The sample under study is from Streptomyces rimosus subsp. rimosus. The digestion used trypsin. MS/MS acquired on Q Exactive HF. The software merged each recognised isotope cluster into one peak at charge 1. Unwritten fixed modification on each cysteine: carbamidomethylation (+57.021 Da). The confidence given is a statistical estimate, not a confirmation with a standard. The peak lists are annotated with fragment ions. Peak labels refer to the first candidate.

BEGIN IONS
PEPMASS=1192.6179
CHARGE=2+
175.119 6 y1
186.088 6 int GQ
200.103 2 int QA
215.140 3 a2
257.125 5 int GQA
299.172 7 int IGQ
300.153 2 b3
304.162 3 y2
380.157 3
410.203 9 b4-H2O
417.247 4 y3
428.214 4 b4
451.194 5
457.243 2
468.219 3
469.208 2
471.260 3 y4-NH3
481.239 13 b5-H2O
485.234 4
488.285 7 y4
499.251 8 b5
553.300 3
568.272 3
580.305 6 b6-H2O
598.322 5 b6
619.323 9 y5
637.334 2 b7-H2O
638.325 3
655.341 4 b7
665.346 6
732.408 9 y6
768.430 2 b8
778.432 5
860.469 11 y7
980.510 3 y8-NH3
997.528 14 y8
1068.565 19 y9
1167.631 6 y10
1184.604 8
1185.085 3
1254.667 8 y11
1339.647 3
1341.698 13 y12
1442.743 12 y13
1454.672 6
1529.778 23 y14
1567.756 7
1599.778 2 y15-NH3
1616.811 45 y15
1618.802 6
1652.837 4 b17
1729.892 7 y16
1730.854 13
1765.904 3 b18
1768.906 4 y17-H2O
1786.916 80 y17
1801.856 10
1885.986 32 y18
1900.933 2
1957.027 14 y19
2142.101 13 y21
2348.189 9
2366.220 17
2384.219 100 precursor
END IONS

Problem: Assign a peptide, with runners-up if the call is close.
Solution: EIGQAVGLSSTSSVAHQLMALER [99%]

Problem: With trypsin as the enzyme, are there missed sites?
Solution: Missed cleavages: none.

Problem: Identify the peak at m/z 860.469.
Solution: The peak at m/z 860.469 comes from y7, that is, the last 7 residues (QLMALER), charge 1+.

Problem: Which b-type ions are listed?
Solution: b3, b4, b5, b6, b7, b8, b17 and b18.